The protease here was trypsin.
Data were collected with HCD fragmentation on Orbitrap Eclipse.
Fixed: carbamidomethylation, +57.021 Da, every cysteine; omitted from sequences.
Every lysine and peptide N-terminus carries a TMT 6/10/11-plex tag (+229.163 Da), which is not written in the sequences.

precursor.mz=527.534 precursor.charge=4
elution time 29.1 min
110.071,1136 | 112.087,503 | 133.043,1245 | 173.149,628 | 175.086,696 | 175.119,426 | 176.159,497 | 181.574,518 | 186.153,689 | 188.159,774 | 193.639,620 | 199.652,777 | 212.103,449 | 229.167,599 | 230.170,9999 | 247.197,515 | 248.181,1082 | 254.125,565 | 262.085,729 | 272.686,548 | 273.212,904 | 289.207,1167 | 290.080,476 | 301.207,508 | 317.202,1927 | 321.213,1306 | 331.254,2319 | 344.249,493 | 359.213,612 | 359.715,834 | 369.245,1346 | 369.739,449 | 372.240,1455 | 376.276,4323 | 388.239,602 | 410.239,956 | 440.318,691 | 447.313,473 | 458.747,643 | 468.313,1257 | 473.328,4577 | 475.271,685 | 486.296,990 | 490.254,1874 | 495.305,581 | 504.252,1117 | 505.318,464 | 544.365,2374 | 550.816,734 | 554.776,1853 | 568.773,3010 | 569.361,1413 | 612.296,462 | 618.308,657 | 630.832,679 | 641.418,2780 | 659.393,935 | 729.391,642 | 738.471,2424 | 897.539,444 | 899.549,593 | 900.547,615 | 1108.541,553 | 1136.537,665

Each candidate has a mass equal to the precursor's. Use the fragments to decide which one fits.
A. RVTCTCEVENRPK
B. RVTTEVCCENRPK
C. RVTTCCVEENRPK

Candidate A. Matching the b and y ions to the spectrum gives 11 for A, 5 for B and 8 for C.

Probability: 99%
Explained peaks:
imm. R-NH3: 112.087
imm. C(cam): 133.043
b1²⁺: 193.639
tag ion: 230.170
y4²⁺: 372.240
y1: 376.276
b2-NH3: 468.313
y2: 473.328
y6²⁺: 486.296
b6²⁺: 504.252
y7²⁺: 550.816
b7²⁺: 568.773
b3-NH3: 569.361
b8²⁺: 618.308
y8²⁺: 630.832
b4-NH3: 729.391
a7: 1108.541
b7: 1136.537